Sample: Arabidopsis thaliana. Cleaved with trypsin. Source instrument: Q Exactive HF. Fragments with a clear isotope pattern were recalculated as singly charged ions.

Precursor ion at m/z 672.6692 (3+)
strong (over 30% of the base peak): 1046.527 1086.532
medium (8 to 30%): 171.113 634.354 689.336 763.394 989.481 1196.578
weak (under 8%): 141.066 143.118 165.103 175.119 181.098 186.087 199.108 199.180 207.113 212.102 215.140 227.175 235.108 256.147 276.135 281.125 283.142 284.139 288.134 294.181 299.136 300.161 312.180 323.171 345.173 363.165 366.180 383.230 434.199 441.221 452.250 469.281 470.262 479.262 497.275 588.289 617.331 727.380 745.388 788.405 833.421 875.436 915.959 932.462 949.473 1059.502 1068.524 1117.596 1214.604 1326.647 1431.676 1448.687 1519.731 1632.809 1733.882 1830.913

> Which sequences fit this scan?
GGAPTLASFQPGGSVTFEHR (prob. 0.99)

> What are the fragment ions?
175.119 [y1]; 312.180 [y2]; 441.221 [y3]; 588.289 [y4]; 689.336 [y5]; 345.173 [y5^2]; 788.405 [y6]; 875.436 [y7]; 932.462 [y8]; 989.481 [y9]; 1086.532 [y10]; 1214.604 [y11]; 1448.687 [y13]; 1519.731 [y14]; 1632.809 [y15]; 1733.882 [y16]; 1830.913 [y17]; 915.959 [y17^2]; 186.087 [b3]; 283.142 [b4]; 497.275 [b6]; 1068.524 [y10-H2O]; 1196.578 [y11-H2O]; 1431.676 [y13-NH3]; 366.180 [b5-H2O]; 479.262 [b6-H2O]; 469.281 [a6]; 171.113 [internal PT-CO]; 181.098 [internal PT-H2O]; 199.108 [internal PT]; 207.113 [internal SF-CO]; 212.102 [internal PGG]; 215.140 [internal TL]; 235.108 [internal SF]; 276.135 [internal FQ]; 299.136 [internal PGGS]; 363.165 [internal SFQ]; 383.230 [internal APTL]; 470.262 [internal PTLAS]; 617.331 [internal PTLASF]

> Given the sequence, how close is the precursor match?
The computed m/z is 672.6693; the error is therefore -0.2 ppm.

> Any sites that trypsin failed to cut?
It has none.

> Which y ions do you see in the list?
y1, y2, y3, y4, y5, y6, y7, y8, y9, y10, y11, y13, y14, y15, y16 and y17.

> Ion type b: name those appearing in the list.
b3, b4 and b6.